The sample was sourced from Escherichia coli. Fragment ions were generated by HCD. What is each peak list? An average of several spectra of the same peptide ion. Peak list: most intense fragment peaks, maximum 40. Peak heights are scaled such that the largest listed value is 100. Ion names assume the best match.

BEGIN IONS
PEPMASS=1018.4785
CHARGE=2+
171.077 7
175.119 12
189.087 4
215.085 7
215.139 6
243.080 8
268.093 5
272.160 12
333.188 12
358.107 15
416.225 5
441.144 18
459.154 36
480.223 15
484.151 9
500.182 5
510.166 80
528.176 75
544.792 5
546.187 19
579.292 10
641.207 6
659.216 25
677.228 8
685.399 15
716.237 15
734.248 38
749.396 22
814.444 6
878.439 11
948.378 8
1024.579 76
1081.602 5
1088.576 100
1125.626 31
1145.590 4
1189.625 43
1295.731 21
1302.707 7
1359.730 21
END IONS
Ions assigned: 175.119 [y1 +R], 333.188 [y3 +GT], 480.223 [y4 +M[+15.9949]], 579.292 [y5 +V], 749.396 [y7 +GL], 878.439 [y8 +E], 1088.576 [y10 +PL], 544.792 [y10 2+], 1189.625 [y11 +T], 1302.707 [y12 +L], 1359.730 [y13 +G], 243.080 [b2 +C[+39.9949]V], 358.107 [b3 +D], 459.154 [b4 +T], 546.187 [b5 +S], 677.228 [b6 +M], 734.248 [b7 +G], 948.378 [b9 +LT], 416.225 [y4-CH4SO], 685.399 [y7-CH4SO], 814.444 [y8-CH4SO], 1024.579 [y10-CH4SO], 1125.626 [y11-CH4SO], 1295.731 [y13-CH4SO], 441.144 [b4-H2O], 528.176 [b5-H2O], 659.216 [b6-H2O], 716.237 [b7-H2O], 215.085 [a2], 171.077 [int. TS-H2O], 189.087 [int. TS], 215.139 [int. LT], 272.160 [int. GLT]
Peptide call: C[+39.9949]VDTSMGLTPLEGLVM[+15.9949]GTR, probability 0.99
Matched intensity: 86%
Bonds covered: 14 of 18
Protein: Acetate kinase (ackA, P0A6A3)
Species: Escherichia coli
Residues whose order the peaks leave open: C1-V2, P10-L11, G13-L14, G17-T18